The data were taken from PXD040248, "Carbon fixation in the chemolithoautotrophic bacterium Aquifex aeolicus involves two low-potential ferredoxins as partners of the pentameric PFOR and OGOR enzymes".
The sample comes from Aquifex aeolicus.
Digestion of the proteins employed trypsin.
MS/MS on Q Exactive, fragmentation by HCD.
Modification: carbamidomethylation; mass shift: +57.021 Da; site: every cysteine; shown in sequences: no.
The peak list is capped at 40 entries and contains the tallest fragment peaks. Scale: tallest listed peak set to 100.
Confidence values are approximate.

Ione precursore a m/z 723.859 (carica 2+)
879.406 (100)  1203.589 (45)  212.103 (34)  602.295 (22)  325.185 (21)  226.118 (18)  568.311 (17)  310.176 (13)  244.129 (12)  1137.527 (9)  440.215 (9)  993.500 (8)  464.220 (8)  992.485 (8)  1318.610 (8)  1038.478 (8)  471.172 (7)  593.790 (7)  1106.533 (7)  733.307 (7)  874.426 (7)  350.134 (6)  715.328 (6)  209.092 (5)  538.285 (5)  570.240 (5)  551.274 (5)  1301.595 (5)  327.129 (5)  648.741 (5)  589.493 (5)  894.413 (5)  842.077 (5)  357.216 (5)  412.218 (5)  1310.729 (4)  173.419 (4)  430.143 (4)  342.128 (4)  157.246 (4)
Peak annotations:
mz,ion
310.18,y2
538.29,y4
879.41,y7
440.22,y7 2+
992.49,y8
1106.53,y9
1203.59,y10
602.30,y10 2+
1318.61,y11
244.13,b2
568.31,b5
1038.48,b9
1137.53,b10
593.79,y10-NH3 2+
1301.60,y11-NH3
226.12,b2-H2O
551.27,b5-NH3
212.10,PN internal
325.19,PNI internal
327.13,DPN internal
342.13,PED internal
471.17,PEDE internal
570.24,PEDEV internal
733.31,PEDEVY internal
Candidate: KDPNIPEDEVYK (prob. 99%)
Modified residues: none
Chemical formula: C64H99N15O23
Explained intensity: 82%
Precursor neutral mass: 1445.703 Da
Order not fixed by the main ion series: P6-D8, Y11-K12